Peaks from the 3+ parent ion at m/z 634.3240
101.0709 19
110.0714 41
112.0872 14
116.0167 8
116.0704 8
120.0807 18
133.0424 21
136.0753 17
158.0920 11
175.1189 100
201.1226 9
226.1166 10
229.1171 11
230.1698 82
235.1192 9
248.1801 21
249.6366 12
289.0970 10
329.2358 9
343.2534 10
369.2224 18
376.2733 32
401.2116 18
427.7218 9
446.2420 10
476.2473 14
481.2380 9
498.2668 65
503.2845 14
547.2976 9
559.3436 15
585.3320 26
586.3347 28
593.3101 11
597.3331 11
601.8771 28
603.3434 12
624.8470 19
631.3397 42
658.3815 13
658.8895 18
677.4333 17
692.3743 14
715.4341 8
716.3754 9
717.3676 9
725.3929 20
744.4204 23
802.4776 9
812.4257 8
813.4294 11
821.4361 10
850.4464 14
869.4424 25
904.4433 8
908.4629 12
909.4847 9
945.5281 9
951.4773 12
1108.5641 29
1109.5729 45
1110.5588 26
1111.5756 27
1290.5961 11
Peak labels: 175.1189 (y1); 401.2116 (y3); 498.2668 (y4); 249.6366 (y4^2+); 725.3929 (y7); 812.4257 (y8); 869.4424 (y9); 343.2534 (b1); 503.2845 (b2); 631.3397 (b3); 744.4204 (b4); 904.4433 (b5); 1290.5961 (b10); 158.0920 (y1-NH3); 481.2380 (y4-NH3); 603.3434 (a3); 101.0709 (imm. Q); 112.0872 (imm. R-NH3); 133.0424 (imm. C(cam)); 230.1698 (cleaved tag)
Suggested sequence: (+229.16)-LC(+57.02)QLC(+57.02)QGSGGIPPER (secure)
Modifications: a TMT 6/10/11-plex tag on the N-terminus, carbamidomethylation on C2 and carbamidomethylation on C5
Calculated monoisotopic mass: 1899.9498 Da
Precursor mass error: +0.2 ppm
Intensity explained: 43%
Bond coverage: 12 of 14
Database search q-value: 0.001
Precursor neutral mass: 1899.950 Da

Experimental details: Sample origin: Gallus gallus. The sample: strain: specific-pathogen-free chicken; material: bursa of Fabricius; fraction: 8. Digestion: trypsin. Fragmentation by HCD; spectra measured on Q Exactive Plus.